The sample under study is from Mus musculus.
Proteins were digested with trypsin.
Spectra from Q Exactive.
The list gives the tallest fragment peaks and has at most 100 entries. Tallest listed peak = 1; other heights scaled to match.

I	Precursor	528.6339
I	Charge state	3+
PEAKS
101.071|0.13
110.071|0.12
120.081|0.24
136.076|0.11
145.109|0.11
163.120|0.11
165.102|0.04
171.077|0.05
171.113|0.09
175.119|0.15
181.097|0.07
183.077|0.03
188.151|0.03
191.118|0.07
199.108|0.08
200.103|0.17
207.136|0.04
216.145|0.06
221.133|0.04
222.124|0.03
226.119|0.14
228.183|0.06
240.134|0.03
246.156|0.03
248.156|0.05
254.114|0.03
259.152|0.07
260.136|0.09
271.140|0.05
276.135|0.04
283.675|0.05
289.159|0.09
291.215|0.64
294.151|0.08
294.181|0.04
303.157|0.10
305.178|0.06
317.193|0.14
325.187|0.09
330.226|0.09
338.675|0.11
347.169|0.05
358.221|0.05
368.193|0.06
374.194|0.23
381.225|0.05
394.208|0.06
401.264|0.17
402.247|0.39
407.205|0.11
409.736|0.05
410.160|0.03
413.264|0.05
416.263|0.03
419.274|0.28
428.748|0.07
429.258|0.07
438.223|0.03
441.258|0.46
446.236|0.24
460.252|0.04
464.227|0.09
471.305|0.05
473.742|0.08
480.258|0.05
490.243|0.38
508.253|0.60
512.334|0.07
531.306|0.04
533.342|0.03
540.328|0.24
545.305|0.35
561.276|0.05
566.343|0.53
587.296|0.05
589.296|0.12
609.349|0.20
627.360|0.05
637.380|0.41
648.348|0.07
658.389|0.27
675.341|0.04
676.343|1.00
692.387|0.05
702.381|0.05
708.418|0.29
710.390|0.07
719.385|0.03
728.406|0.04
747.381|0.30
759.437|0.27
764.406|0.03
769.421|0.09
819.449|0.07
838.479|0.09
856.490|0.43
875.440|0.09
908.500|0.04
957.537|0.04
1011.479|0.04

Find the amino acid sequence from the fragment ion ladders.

Precursor: m/z 528.6339; charge: 3+; neutral mass: 1582.880 Da.

y fragments, read from the C-terminus, starting with one water and one proton (19.018):
y1 175.119: +156.101 = R
y2 246.156: +71.037 = A
y3 317.193: +71.037 = A
y4 446.236: +129.043 = E
y5 545.305: +99.069 = V
y6 658.389: +113.084 = L/I
y7 759.437: +101.048 = T
y8 856.490: +97.053 = P
y9 957.537: +101.047 = T
MH+ exceeds the last y ion by 626.35, corresponding to a gap that this step does not resolve

b series, read from the N-terminus, beginning at a proton (1.007):
b1 216.145: +215.138 = A with the terminal +144.10
b3 441.258: +225.113 = possibly P + Q
b4 540.328: +99.070 = V
b5 627.360: +87.032 = S
b6 728.406: +101.046 = T

Result: [iTRAQ4plex]-A<gap 225.113>VSTPTLVEAAR, incomplete where a mass is shown. I and L are not distinguished.

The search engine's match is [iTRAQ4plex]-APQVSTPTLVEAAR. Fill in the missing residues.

225.113 Da is PQ, whose residues add up to 225.111.
Calculated mass 1582.880 Da; observed 1582.880 Da.

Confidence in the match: almost certain
Fragment assignments: 175.119 y1 | 246.156 y2 | 317.193 y3 | 446.236 y4 | 545.305 y5 | 658.389 y6 | 759.437 y7 | 856.490 y8 | 428.748 y8(2+) | 957.537 y9 | 216.145 b1 | 441.258 b3 | 540.328 b4 | 627.360 b5 | 728.406 b6 | 838.479 y8-H2O | 609.349 b5-H2O | 710.390 b6-H2O | 908.500 b8-H2O | 188.151 a1 | 413.264 a3 | 512.334 a4 | 325.187 internal PQV | 101.071 imm(Q) | 145.109 cleaved tag